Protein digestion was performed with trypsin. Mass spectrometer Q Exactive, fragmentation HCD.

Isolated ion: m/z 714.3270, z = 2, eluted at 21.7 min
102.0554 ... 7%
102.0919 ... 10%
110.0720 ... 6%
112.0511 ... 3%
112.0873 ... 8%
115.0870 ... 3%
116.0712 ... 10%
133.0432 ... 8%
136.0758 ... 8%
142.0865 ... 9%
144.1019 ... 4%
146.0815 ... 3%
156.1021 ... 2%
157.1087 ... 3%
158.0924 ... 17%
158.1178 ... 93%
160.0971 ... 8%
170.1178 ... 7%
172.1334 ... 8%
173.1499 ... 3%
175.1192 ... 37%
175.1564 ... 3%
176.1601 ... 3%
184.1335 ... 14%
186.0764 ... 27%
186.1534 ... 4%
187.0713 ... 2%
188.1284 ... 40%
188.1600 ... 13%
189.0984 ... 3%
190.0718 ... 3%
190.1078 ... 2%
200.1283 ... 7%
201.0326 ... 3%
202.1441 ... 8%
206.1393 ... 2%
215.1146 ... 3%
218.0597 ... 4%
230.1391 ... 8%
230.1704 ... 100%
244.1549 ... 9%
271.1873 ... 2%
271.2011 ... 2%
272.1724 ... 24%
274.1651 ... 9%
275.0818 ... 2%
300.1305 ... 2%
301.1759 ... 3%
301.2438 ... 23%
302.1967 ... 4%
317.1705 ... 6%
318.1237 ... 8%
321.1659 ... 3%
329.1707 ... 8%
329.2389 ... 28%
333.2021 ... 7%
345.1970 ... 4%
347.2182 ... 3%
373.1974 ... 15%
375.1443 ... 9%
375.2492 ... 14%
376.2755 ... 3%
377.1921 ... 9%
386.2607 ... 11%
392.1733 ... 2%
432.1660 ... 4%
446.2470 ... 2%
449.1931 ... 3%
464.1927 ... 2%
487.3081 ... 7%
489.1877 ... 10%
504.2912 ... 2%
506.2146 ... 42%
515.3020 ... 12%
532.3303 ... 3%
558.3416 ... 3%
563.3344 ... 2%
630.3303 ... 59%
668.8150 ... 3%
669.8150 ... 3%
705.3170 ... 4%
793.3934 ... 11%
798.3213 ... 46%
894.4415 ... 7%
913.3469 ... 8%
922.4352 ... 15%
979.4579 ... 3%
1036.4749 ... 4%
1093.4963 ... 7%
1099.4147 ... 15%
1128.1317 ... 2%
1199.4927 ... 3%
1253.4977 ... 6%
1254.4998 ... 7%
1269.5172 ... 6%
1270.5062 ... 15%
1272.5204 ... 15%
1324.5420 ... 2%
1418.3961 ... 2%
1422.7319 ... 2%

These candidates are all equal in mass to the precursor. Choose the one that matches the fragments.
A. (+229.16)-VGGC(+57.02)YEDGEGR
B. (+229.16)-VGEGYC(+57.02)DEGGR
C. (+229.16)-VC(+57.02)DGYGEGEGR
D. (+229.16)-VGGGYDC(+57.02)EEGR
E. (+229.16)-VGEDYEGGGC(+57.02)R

E, namely (+229.16)-VGEDYEGGGC(+57.02)R.

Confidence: confident
Fragment ions:
ion	m/z
immonium E	102.0554
immonium R-NH3	112.0873
immonium C(cam)	133.0432
immonium Y	136.0758
y1-H2O	157.1087
y1-NH3	158.0924
y1	175.1192
whole tag	230.1704
int GGC(+57.02)	275.0818
a1	301.2438
y2-NH3	318.1237
b1	329.2389
y3-NH3	375.1443
b2	386.2607
y3	392.1733
y4-NH3	432.1660
y4	449.1931
a3	487.3081
y5-NH3	489.1877
y5	506.2146
b3	515.3020
b4	630.3303
precursor-H2O++	705.3170
b5	793.3934
y7	798.3213
a6	894.4415
y8	913.3469
b6	922.4352
b7	979.4579
b8	1036.4749
b9	1093.4963
y10	1099.4147